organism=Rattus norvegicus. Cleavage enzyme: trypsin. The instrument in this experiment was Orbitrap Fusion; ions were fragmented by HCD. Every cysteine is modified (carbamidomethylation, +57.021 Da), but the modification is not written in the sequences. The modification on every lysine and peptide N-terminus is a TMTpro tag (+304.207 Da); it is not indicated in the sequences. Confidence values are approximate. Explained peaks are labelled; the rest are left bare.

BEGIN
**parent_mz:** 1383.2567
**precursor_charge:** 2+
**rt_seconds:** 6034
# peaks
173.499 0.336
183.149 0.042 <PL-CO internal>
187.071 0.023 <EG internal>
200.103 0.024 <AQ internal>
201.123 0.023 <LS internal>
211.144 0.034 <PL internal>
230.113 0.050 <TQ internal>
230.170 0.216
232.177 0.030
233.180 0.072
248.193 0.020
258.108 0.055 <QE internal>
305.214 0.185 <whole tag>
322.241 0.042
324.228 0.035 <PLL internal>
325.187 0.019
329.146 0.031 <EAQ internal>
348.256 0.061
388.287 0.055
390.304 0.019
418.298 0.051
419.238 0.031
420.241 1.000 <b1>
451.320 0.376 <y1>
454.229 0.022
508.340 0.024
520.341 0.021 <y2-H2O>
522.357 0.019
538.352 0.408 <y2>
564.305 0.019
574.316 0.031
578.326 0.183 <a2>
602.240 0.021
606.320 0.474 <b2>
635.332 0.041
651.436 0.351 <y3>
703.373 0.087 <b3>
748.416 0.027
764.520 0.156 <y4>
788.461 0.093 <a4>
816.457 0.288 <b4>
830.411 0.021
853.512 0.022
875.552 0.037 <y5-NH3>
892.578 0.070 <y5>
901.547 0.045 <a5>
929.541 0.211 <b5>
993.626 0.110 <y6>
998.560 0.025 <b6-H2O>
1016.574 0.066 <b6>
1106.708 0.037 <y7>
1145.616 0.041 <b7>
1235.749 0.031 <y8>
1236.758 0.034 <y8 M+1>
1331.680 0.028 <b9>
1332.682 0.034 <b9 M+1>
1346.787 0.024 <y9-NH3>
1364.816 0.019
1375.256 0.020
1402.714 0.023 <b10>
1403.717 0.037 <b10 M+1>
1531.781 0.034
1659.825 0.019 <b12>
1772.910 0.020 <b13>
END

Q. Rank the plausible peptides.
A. DWPLLSEGEAQELTQILSK
Reliability: 99%